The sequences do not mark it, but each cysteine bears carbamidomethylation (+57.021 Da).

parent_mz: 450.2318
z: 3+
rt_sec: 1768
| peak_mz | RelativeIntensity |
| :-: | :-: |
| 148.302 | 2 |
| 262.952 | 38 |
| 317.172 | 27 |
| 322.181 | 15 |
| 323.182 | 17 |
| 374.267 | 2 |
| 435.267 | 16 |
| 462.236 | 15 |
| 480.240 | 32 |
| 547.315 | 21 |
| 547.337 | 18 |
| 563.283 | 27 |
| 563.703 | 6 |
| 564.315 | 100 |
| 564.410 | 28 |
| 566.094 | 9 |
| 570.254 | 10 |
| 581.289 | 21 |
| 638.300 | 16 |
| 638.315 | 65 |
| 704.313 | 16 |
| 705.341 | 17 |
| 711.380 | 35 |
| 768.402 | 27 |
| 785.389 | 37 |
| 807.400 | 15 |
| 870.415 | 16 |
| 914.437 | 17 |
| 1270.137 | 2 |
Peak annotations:
y2 +FR	322.181
y3 +L	435.267
y4 +E	564.315
y5 +F	711.380
y6 +G	768.402
b4	480.240
b5 +T	581.289
b6 +G	638.315
b7 +F	785.389
b8 +E	914.437
b4-18	462.236
b5-18	563.283
Peptide call: KSTYTGFELFR
Confidence: 0.99
PTMs: none
Formula: C63H93N15O18
Calculated monoisotopic mass: 1347.6823 Da
Explained intensity: 61%
Bonds covered: 6 of 10
Measured neutral mass: 1347.674 Da
Order not shown by the fragments: K1-Y4, F10-R11

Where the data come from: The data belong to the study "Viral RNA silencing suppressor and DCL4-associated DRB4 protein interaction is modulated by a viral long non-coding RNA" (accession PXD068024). Sample from Nicotiana benthamiana. The protease used was trypsin.